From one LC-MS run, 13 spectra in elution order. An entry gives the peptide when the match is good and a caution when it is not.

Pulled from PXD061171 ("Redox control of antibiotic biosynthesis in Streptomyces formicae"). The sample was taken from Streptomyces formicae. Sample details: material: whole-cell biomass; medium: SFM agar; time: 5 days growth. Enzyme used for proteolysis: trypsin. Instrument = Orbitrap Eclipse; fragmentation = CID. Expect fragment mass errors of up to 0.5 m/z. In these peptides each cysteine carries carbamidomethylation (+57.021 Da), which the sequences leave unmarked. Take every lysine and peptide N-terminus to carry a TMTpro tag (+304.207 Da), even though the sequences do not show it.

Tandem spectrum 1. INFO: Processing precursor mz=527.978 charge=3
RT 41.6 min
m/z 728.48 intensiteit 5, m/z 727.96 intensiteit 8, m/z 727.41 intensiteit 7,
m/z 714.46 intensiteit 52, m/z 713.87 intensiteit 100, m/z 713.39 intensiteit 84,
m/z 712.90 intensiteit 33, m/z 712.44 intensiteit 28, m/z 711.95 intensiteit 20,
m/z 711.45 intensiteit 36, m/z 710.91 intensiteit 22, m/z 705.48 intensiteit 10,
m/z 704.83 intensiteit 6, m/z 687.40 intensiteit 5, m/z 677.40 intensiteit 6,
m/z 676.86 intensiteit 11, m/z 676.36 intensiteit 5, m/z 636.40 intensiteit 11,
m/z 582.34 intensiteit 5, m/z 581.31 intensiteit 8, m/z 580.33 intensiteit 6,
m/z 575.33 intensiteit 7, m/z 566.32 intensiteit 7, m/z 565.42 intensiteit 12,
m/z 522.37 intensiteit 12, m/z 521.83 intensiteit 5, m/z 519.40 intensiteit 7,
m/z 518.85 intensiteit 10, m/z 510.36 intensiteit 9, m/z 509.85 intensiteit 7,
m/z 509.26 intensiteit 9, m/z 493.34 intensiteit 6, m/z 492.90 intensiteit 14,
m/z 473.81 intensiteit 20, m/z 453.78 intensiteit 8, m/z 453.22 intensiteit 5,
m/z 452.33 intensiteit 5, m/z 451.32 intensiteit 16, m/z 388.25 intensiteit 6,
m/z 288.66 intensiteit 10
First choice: RDQIEANK
Probability correct: 75%
Annotation:
288.66  b2++
451.32  y1
452.33  y1 isotope
473.81  b5++
509.26  b6++
522.37  precursor-H2O+++
565.42  y2
636.40  y3
676.36  a3
687.40  b3-NH3

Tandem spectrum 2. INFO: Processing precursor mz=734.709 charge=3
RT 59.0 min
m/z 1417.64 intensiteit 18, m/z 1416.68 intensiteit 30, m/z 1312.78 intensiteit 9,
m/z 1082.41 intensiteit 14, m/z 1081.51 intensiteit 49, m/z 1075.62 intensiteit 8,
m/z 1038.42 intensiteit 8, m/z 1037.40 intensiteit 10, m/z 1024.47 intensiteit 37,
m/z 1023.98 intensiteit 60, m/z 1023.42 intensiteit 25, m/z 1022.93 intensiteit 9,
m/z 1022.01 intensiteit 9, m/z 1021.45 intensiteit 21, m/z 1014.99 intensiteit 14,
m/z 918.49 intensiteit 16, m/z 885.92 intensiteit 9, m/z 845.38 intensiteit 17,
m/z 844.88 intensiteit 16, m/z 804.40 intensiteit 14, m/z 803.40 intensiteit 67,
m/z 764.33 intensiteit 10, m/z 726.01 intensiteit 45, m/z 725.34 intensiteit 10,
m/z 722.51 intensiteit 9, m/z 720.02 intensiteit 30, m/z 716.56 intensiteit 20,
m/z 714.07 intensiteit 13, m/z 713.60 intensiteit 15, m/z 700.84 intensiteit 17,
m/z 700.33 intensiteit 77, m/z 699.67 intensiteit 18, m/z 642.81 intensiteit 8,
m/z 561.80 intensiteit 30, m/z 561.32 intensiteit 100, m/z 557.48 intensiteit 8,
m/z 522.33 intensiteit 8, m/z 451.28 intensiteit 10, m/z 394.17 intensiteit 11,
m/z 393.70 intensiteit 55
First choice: RLPDGYDYDGATAATVGR
Probability correct: 90%
Annotation:
393.70  b4++
557.48  b2-NH3 or y6-NH3
561.32  b7++
642.81  b8++
700.33  b9++
720.02  b10-H2O++
764.33  b11++
803.40  y9
804.40  y9 isotope
885.92  b14++
918.49  y10
1014.99  b17++
1081.51  y11
1082.41  y11 isotope
1416.68  y14
1417.64  y14 isotope

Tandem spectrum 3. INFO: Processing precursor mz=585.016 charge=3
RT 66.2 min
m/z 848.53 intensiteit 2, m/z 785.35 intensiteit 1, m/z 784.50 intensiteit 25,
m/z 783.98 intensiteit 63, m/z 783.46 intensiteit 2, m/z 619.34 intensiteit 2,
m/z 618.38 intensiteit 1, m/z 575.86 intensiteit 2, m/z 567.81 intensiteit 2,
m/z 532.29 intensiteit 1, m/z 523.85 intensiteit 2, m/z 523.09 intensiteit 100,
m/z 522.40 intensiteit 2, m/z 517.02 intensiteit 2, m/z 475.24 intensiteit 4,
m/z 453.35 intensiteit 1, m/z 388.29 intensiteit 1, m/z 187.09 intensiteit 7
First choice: DLTTITGQKPA
Probability correct: 90%
Annotation:
187.09  y2
475.24  b6++
619.34  y3
783.98  b9++
848.53  b5

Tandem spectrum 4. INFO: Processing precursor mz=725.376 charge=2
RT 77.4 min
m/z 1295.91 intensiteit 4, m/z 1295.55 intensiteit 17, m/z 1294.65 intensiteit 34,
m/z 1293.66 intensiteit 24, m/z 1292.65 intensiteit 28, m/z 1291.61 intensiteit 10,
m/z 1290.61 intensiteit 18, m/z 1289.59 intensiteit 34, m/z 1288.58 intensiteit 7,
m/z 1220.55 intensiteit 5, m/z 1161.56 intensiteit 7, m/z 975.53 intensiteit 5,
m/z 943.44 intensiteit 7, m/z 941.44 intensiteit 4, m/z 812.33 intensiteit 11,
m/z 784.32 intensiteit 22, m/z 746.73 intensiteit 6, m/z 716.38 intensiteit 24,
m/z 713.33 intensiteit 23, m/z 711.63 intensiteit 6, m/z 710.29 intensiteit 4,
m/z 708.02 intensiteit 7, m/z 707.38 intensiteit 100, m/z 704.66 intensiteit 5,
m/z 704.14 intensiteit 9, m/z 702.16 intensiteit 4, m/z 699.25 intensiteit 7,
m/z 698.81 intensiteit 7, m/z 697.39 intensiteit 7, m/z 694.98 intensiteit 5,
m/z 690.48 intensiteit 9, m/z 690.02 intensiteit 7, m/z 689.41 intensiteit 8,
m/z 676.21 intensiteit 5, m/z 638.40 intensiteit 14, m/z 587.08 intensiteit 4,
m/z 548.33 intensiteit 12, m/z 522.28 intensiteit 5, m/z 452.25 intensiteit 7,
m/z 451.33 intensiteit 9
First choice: GFETFGFAGGR
Probability correct: 85%
Annotation:
638.40  b3
716.38  precursor-H2O++
812.33  y8
941.44  y9
943.44  b6
1161.56  b8

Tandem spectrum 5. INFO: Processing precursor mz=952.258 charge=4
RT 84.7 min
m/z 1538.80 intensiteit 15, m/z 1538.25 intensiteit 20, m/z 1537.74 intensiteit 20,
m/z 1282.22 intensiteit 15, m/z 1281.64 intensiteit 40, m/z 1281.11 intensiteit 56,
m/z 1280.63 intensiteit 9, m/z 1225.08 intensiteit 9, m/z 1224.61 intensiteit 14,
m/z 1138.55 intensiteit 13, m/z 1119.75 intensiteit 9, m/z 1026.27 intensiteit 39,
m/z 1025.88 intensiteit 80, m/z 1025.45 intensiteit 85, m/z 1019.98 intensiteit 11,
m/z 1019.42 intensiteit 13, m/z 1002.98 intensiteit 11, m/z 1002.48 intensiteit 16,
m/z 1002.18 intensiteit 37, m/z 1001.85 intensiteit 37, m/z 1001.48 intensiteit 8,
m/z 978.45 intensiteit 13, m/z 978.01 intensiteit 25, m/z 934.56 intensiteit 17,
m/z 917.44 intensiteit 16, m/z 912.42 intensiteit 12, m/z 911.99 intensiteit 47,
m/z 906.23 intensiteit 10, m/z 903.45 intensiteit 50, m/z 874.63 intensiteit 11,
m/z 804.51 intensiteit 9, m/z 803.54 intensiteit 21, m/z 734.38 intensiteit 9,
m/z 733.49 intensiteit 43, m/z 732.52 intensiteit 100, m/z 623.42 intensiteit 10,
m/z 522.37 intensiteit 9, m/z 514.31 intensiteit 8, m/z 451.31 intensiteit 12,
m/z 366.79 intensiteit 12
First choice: TDSGSPVAVAVVVEDSDADRGDISGGGLAAPIAK as its M+1 isotope
Probability correct: 60%
Annotation:
366.79  y4++
451.31  y1
522.37  y2
623.42  y11++
732.52  y4
733.49  y4 isotope
803.54  y5
804.51  y5 isotope
874.63  y6
1001.48  b8-H2O
1002.18  b18++
1019.42  b8
1138.55  b20++
1281.11  b23++
1537.74  b30++

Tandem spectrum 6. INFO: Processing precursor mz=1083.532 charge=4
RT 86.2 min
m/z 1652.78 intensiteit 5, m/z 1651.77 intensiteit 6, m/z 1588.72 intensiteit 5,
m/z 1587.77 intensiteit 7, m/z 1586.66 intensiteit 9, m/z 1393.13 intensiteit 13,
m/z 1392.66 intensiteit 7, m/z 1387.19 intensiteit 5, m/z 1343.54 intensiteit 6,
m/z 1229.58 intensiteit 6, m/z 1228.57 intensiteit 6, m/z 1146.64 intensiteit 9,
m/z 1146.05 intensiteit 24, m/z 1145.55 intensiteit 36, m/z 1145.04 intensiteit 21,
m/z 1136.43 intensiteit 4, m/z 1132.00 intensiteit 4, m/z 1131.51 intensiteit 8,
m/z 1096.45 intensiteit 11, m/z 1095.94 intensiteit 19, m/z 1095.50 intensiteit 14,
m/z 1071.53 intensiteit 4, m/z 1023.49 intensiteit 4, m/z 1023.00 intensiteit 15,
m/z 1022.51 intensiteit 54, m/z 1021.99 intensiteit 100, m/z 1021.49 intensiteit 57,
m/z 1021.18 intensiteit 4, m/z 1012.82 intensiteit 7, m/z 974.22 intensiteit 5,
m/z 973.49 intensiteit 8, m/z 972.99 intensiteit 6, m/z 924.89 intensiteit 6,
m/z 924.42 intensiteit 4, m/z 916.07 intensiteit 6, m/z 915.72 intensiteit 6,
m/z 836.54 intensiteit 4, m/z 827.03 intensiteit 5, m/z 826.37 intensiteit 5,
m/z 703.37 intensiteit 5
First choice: TAVFINYDENDGFFDHVPPPVPGTESAEDKEER as its M+1 isotope
Probability correct: 80%
Annotation:
826.37  y12++
836.54  b5
924.42  y14++
972.99  y15++
1021.99  y16++
1095.94  b16++
1145.04  b17++
1228.57  b8
1229.58  b8 isotope
1586.66  b11
1587.77  b11 isotope
1651.77  y12
1652.78  y12 isotope

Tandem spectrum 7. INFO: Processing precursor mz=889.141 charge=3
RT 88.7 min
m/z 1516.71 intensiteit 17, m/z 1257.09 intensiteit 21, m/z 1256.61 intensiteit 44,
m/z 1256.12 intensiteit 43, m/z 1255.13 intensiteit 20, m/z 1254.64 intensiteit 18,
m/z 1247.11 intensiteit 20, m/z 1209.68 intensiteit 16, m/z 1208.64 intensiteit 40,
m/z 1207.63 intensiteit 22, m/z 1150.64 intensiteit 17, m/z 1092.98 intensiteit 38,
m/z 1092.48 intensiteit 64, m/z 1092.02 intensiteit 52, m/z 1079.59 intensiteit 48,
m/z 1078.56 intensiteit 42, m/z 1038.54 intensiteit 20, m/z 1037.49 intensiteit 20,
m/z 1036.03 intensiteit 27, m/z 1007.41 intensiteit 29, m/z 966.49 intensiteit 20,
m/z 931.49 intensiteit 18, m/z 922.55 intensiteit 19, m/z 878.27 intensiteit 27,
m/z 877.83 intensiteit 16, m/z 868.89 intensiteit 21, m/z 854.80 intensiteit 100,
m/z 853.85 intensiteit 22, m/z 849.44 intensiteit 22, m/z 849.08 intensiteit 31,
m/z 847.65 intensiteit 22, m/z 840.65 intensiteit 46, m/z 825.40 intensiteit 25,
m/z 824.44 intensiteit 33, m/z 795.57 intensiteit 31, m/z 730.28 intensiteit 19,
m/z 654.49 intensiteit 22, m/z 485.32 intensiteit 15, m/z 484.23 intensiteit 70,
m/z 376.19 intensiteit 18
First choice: AIGYDAAALGNHEFNYGIPVLR
Probability correct: 99%
Annotation:
376.19  b1
484.23  y4
485.32  y4 isotope
654.49  y6
730.28  y12++ or b12++
824.44  b5
931.49  y8
966.49  b7
1037.49  b8
1078.56  y9
1092.02  b18++
1150.64  b9
1207.63  y10 or b10

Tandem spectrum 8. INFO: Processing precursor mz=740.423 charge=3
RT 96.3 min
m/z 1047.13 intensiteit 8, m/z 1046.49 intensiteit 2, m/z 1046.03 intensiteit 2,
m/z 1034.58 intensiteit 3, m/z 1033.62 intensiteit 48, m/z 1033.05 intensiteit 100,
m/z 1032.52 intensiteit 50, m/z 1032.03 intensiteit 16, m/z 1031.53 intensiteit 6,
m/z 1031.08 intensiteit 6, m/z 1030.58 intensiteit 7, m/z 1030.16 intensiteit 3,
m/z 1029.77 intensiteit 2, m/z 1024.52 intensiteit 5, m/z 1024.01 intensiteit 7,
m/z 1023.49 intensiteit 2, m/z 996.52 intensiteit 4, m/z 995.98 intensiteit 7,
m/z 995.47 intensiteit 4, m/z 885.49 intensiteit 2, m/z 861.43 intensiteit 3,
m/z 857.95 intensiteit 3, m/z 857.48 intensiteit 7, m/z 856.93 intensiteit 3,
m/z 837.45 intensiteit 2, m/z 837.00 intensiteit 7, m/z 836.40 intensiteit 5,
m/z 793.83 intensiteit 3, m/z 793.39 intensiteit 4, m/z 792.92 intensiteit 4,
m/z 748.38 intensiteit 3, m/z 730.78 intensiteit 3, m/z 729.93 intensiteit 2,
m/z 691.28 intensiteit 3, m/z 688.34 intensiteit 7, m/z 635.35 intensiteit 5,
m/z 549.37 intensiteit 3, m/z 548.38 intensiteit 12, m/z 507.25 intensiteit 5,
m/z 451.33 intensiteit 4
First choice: SDQLLVQVFEVSPK with a sodium ion in place of a proton (+21.982 Da); the site is not settled
Probability correct: 90%
Annotation:
451.33  y1
507.25  b2
548.38  y2
549.37  y2 isotope
748.38  b4
836.40  b12++
861.43  b5
885.49  y5
1032.52  y6

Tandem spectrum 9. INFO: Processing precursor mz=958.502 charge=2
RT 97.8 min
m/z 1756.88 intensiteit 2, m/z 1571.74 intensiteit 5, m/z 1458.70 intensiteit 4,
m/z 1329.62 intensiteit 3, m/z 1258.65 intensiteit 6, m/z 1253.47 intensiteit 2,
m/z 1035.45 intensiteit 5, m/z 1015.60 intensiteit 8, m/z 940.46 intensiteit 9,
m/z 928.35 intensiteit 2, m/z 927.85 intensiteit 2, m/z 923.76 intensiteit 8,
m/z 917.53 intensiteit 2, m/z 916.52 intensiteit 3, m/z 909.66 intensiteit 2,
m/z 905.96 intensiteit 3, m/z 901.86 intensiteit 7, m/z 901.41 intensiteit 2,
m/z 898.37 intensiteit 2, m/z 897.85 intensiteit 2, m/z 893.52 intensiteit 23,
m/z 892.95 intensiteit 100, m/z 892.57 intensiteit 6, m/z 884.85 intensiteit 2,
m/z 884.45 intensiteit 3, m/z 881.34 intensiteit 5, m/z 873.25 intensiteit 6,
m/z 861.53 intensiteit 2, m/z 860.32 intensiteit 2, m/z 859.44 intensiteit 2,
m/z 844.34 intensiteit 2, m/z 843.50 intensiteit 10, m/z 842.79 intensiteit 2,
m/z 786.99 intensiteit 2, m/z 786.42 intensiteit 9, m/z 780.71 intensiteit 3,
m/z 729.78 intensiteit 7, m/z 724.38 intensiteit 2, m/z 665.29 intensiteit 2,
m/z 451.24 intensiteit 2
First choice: FYTEAVNEAELNVL
Probability correct: 90%
Annotation:
884.45  y8-NH3
901.41  y8
916.52  b5
1015.60  b6
1258.65  b8
1329.62  b9
1458.70  b10
1571.74  b11
1756.88  a13

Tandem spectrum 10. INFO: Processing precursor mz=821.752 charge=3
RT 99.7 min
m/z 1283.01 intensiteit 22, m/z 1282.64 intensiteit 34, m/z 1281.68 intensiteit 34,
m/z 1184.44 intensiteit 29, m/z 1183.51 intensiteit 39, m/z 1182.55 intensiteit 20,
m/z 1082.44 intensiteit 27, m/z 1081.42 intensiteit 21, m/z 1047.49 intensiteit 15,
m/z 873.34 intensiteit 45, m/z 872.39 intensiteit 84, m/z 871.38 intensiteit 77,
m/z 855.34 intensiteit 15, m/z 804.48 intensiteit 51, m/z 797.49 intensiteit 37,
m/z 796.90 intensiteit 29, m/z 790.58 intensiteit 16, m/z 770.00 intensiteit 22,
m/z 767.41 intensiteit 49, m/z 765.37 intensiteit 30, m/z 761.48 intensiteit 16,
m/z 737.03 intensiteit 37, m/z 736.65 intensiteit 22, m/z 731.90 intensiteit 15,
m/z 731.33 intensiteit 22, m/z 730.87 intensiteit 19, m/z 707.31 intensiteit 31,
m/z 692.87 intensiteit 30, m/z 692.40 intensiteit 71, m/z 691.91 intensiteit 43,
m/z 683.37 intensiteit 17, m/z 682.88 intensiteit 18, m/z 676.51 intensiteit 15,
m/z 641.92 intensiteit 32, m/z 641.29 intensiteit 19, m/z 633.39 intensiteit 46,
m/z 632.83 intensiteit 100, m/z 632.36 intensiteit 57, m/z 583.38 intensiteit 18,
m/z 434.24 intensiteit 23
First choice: EPPLENPTVTPIPGDLCYF
Probability correct: 70%
Annotation:
434.24  b1
641.29  b9++
682.88  b10-H2O++ or y12-H2O++
691.91  b10++
731.33  b11-H2O++ or y13-H2O++
796.90  b12++
871.38  y7
1081.42  y9
1182.55  y10 or b8
1281.68  y11 or b9

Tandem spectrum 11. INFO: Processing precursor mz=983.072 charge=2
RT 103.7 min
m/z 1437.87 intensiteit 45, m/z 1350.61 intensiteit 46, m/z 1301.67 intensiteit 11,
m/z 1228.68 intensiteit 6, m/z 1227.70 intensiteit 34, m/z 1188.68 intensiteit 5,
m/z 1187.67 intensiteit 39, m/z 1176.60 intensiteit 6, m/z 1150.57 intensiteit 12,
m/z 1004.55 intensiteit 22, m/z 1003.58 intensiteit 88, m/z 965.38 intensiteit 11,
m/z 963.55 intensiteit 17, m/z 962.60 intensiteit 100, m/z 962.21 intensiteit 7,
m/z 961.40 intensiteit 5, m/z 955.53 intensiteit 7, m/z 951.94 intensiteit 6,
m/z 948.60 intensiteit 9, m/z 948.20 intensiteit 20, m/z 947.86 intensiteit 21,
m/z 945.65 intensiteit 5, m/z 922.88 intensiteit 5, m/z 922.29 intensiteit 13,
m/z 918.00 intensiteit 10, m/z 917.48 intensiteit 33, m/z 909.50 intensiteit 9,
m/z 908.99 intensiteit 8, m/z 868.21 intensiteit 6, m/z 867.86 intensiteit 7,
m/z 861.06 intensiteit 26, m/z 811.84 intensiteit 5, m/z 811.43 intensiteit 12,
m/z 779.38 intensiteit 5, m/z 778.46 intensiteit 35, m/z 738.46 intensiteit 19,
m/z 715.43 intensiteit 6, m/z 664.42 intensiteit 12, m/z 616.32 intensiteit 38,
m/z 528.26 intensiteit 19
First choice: FVLNPSPPAPLPAEVL
Probability correct: 90%
Annotation:
528.26  y5
664.42  b3
738.46  y7
778.46  b4
779.38  b4 isotope
945.65  b6-NH3
962.60  b6
963.55  b6 isotope
1003.58  y10
1004.55  y10 isotope
1187.67  y12
1188.68  y12 isotope
1227.70  b9
1228.68  b9 isotope
1301.67  y13
1437.87  b11

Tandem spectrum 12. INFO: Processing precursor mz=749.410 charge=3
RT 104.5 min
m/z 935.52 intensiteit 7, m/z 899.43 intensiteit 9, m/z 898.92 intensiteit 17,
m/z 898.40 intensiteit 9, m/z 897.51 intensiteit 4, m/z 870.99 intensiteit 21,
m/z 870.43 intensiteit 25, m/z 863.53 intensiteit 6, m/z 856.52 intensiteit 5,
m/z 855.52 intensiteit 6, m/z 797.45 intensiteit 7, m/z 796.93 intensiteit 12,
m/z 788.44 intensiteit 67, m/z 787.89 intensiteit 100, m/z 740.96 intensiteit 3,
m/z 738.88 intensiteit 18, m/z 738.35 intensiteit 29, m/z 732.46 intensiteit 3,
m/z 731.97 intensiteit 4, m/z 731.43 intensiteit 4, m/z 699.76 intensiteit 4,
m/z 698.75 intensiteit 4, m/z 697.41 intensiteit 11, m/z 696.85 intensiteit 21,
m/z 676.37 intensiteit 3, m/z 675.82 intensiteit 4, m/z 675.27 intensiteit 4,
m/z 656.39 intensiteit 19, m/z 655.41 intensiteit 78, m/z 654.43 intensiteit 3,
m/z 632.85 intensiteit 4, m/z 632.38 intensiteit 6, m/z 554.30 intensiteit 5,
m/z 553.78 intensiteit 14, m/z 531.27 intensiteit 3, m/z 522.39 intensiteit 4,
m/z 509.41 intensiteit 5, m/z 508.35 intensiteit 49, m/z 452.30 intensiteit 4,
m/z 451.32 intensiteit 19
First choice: none found

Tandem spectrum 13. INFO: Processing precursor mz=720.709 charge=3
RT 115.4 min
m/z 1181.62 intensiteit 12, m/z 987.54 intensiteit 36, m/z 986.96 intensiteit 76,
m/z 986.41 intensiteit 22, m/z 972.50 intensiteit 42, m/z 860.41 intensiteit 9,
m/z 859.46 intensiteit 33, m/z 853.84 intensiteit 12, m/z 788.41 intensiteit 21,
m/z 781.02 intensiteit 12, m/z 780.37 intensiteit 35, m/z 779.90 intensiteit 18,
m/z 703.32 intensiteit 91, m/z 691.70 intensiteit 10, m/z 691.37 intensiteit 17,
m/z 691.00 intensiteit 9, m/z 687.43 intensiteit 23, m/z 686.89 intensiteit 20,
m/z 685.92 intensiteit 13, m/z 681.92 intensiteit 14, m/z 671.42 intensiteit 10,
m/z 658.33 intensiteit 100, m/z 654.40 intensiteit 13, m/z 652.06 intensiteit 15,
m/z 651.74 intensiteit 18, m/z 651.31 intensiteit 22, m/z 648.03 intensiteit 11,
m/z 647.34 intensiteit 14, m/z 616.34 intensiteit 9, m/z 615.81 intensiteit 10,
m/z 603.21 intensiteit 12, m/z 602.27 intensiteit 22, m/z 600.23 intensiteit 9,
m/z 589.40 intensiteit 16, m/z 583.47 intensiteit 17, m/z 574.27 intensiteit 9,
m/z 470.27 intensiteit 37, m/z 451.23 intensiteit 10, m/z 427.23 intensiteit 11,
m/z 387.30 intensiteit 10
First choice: QIVDVLEEAADAFEHVA
Probability correct: 90%
Annotation:
602.27  y5
615.81  b8++
651.31  y12++ or b9++
686.89  b10++
780.37  b12++
788.41  y7
853.84  b13++
859.46  y8 or b5
972.50  b6
986.96  b15++